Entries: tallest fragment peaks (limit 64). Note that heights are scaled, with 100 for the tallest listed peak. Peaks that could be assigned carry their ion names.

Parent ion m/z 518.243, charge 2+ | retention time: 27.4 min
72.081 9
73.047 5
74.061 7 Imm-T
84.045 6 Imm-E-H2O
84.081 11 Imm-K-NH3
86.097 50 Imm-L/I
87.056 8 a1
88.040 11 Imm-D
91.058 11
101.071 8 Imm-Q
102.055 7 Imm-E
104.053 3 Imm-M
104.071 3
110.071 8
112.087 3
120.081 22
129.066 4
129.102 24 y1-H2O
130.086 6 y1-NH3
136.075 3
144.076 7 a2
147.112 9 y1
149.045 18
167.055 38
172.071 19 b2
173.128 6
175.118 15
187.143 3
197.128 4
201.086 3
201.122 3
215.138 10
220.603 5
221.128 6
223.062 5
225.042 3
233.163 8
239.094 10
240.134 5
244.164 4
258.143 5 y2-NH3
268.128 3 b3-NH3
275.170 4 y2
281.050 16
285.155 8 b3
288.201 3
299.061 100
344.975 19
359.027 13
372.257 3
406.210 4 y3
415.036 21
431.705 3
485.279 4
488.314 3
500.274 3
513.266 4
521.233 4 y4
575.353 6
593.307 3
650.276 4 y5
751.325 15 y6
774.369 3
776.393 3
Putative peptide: NGLTEDMQK 0.99
Modifications: none
Elemental formula: C41H70N12O17S
Backbone bonds with an ion: 7 of 8
From protein: Uncharacterized protein CXorf38 (CXorf38, Q8TB03)
Species: Homo sapiens
Observed mass: 1034.471 Da
Order not shown by the fragments: N1-G2

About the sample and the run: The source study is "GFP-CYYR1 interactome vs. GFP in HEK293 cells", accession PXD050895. The sample originates from Homo sapiens. Experimental condition: strain: HEK293; material: cell lysate; extract: GFP-Trap affinity pull-down. For digestion, trypsin was used. Instrument: Q Exactive HF-X; fragmentation: HCD.